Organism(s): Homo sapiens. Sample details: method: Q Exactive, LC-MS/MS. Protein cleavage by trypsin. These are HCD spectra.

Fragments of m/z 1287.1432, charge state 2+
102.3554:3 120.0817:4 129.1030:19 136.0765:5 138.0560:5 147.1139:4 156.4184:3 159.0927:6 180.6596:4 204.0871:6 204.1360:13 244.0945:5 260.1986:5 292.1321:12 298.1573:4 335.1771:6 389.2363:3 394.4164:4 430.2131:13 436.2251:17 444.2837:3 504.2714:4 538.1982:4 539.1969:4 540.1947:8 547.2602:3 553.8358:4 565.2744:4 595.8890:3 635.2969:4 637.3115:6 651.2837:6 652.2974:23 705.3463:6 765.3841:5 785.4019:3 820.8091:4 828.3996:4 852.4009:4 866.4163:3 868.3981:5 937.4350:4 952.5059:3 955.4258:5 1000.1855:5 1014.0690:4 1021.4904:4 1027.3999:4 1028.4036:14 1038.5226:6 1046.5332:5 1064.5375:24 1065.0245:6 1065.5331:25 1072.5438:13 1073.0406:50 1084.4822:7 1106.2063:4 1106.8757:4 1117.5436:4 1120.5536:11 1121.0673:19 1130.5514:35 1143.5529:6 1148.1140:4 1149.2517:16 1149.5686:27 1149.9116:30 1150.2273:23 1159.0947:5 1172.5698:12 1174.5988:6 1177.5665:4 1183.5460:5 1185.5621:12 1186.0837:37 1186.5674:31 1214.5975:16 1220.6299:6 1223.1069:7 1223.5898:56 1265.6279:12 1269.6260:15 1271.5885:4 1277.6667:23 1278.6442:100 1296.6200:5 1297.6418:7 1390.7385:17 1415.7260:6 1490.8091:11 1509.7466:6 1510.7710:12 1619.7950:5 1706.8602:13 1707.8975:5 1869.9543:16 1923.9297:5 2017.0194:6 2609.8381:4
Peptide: KWDQFYSEVLGRPTTLSETMGK
Conf.: 99%
PTMs: none; Monoisotopic mass: 2572.2632 Da; Share of listed intensity explained: 41%; Bonds covered: 18 of 21; Source protein: UDP-glucuronosyltransferase 2B7 (UGT2B7, P16662); Organism: Homo sapiens; Neutral mass: 2572.272 Da
Peak identities: [(147.1139, "y1"), (204.1360, "y2"), (335.1771, "y3"), (436.2251, "y4"), (565.2744, "y5"), (652.2974, "y6"), (765.3841, "y7"), (866.4163, "y8"), (1064.5375, "y10"), (1220.6299, "y11"), (1277.6667, "y12"), (1390.7385, "y13"), (1072.5438, "y19^2"), (1223.1069, "y21^2"), (430.2131, "b3"), (705.3463, "b5"), (868.3981, "b6"), (955.4258, "b7"), (1084.4822, "b8"), (1183.5460, "b9"), (1296.6200, "b10"), (1509.7466, "b12"), (1185.5621, "b20^2"), (129.1030, "y1-18"), (547.2602, "y5-18"), (1046.5332, "y10-18"), (1121.0673, "y20-18^2"), (1214.5975, "y21-17^2"), (298.1573, "b2-17"), (937.4350, "b7-18"), (952.5059, "b16-18^2"), (1278.6442, "precursor-17^2"), (120.0817, "F immonium"), (136.0765, "Y immonium"), (159.0927, "W immonium"), (1065.5331, "y10 isotope")]